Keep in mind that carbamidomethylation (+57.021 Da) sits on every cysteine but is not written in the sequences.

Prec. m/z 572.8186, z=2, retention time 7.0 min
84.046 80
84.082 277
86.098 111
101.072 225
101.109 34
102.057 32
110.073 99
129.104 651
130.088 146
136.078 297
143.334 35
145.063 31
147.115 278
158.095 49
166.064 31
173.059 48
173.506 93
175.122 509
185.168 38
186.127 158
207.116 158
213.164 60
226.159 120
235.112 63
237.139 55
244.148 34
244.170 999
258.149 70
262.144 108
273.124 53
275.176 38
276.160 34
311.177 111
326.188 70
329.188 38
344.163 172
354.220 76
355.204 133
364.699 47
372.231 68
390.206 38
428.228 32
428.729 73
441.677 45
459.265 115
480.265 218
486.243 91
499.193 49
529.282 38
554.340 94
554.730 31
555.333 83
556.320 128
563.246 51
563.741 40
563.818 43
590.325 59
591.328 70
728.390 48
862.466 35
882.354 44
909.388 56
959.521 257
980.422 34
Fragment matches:
  84.046 imm. E-H2O
  84.082 imm. K-NH3
  86.098 imm. L/I
  101.109 imm. K
  102.057 imm. E
  129.104 y1-H2O
  130.088 y1-NH3
  147.115 y1
  186.127 b2
  480.265 y8^2
  563.818 p-H2O^2
  862.466 y7
  959.521 y8
Plausible peptides:
  GKPDEETLKK (highly likely)
Mass error: +7.9 ppm; Share of listed intensity explained: 31%; Bonds covered: 3 of 9; Neutral mass: 1143.623 Da

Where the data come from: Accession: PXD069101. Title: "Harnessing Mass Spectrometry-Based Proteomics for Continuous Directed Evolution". The sample was prepared from Saccharomyces cerevisiae. Experimental condition: method: nano C18 LC, Orbitrap Fusion DDA, label-free. Digest: trypsin. Note that fragmentation was by HCD.